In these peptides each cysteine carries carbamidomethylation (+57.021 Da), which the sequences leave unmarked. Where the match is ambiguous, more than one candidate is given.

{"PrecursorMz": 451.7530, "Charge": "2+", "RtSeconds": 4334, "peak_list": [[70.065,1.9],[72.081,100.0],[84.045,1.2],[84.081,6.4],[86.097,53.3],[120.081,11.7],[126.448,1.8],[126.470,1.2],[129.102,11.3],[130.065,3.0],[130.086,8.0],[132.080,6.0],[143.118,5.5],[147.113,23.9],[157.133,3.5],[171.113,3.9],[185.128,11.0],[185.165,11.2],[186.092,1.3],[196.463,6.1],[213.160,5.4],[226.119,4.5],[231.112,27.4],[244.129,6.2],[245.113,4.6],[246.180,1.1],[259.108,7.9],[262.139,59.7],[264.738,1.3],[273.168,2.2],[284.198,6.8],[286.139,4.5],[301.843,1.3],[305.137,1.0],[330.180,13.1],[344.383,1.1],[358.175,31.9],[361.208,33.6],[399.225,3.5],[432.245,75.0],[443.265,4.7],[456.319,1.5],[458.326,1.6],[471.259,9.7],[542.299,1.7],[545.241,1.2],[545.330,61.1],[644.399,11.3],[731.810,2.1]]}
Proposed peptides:
* (pyro)-QFVLAVDK (prob. 99%)
PTMs: cyclisation to pyroglutamate on the N-terminus
Precursor error: +0.6 ppm
Matched intensity: 94%
Bond coverage: 6 of 7
Order taken from the database: Q1-F2
Interpreted peaks: y1+ (147.113), y2+ (262.139), y3+ (361.208), y4+ (432.245), y5+ (545.330), y5++ (273.168), y6+ (644.399), b2+ (259.108), b3+ (358.175), b4+ (471.259), b5+ (542.299), y1-H2O+ (129.102), y1-NH3+ (130.086), y2-H2O+ (244.129), y2-NH3+ (245.113), a1+ (84.045), a2+ (231.112), a3+ (330.180), a4+ (443.265), internal AV-CO (143.118), internal LA-CO (157.133), internal AV (171.113), internal LA (185.128), internal VL-CO (185.165), internal VL (213.160), internal VLA (284.198), internal AVD (286.139), internal LAVD (399.225), imm. V (72.081), imm. K-NH3 (84.081), imm. L/I (86.097), imm. F (120.081)

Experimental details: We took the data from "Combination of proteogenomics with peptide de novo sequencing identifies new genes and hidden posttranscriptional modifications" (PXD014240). organism=Sordaria macrospora. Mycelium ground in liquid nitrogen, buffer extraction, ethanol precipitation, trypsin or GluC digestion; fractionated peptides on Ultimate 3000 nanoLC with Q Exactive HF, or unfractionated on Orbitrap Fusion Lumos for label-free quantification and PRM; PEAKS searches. Experimental condition: strain: R19027 (wild type); genotype: wild type; genome: PRJNA391581; material: mycelium; time: 7 days; medium: BMM liquid medium; method: trypsin digestion, pH 8. The enzyme used for digestion was trypsin.